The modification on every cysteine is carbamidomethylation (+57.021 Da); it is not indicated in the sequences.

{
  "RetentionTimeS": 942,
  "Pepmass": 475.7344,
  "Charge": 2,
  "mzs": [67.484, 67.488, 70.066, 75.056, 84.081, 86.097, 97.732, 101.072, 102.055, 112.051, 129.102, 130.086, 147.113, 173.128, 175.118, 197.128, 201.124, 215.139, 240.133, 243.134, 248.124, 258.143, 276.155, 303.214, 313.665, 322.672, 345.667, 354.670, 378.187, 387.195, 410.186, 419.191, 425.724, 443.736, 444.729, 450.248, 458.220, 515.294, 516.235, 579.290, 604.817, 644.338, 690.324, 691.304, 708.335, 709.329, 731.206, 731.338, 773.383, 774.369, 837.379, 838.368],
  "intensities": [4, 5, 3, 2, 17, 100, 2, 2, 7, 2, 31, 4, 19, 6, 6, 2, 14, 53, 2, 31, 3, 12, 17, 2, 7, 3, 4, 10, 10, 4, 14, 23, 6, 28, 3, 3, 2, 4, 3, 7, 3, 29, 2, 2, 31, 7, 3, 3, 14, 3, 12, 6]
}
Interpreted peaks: y_1 = 147.113, y_2 = 303.214, y_3 = 450.248, y_4 = 579.290, y_5 = 708.335, y_5 2+ = 354.670, y_6 = 837.379, y_6 2+ = 419.191, b_2 = 243.134, y_1-H2O = 129.102, y_1-NH3 = 130.086, y_4-CH4SO = 515.294, y_5-CH4SO = 644.338, y_5-H2O = 690.324, y_5-NH3 = 691.304, y_5-CH4SO 2+ = 322.672, y_5-H2O 2+ = 345.667, y_6-CH4SO = 773.383, y_6-CH4SO 2+ = 387.195, y_6-H2O 2+ = 410.186, a_2 = 215.139, precursor-CH4SO 2+ = 443.736, imm(K-NH3) = 84.081, imm(L/I) = 86.097, imm(E) = 102.055
Proposed peptide: LEEEM[Oxidation]RK
How sure: very high
PTMs: oxidation on M5
Formula: C38H67N11O15S
Theoretical neutral mass: 949.4539 Da
Precursor mass error: +0.4 ppm
Observed mass: 949.454 Da
Order not fixed by the main ion series: none

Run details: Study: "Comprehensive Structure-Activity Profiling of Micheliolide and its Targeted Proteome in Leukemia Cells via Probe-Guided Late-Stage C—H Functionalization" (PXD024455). The sample was obtained from Homo sapiens. The study derivatised the antileukemic sesquiterpene lactone micheliolide by engineered P450 C–H hydroxylation and used the resulting biotinylated affinity probes to profile its protein targets in leukemia cells. Cell lysates were pre-treated with micheliolide (competition control) or DMSO, then pulled down with each probe in triplicate and analysed by proteomics. Digestion enzyme: trypsin. Instrument = Q Exactive Plus; fragmentation = HCD.